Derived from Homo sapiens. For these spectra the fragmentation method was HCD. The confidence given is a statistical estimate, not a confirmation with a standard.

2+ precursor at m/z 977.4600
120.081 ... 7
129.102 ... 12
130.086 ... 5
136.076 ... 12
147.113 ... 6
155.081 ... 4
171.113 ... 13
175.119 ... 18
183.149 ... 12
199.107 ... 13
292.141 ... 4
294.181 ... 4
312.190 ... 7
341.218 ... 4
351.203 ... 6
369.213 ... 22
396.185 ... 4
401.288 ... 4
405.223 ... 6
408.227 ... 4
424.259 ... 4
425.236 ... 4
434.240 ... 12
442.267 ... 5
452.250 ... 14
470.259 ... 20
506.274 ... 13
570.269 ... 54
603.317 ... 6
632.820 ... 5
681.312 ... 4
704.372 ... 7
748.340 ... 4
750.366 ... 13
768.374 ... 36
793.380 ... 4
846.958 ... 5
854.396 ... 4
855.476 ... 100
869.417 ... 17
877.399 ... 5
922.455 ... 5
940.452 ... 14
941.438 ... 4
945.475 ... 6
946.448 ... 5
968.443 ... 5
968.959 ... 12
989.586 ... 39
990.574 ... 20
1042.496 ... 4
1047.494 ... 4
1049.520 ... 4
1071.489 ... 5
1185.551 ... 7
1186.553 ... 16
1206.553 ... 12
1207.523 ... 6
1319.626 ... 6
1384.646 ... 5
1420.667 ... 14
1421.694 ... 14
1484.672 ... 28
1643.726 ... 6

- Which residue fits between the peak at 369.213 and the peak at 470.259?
  A difference of 101.046 is observed; it matches threonine (T), residue mass 101.048.

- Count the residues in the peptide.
  Residue count: 19.

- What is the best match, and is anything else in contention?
  1. TPIGTPAMNMATPTPGHIM[Oxidation] (almost certain, 99%)

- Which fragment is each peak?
    570.269 y_5
  768.374 y_7
  869.417 y_8
  940.452 y_9
  1071.489 y_10
  1185.551 y_11
  1484.672 y_14
  199.107 b_2
  312.190 b_3
  369.213 b_4
  470.259 b_5
  1186.553 b_12
  1384.646 b_14
  506.274 y_5-64
  704.372 y_7-64
  750.366 y_7-18
  922.455 y_9-18
  1420.667 y_14-64
  294.181 b_3-18
  351.203 b_4-18
  452.250 b_5-18
  171.113 a_2
  341.218 a_4
  442.267 a_5
  968.443 precursor-18^2+
  968.959 precursor-17^2+
  155.081 int(PG)
  292.141 int(PGH)
  405.223 int(PGHI)

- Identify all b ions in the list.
  b2, b3, b4, b5, b12 and b14.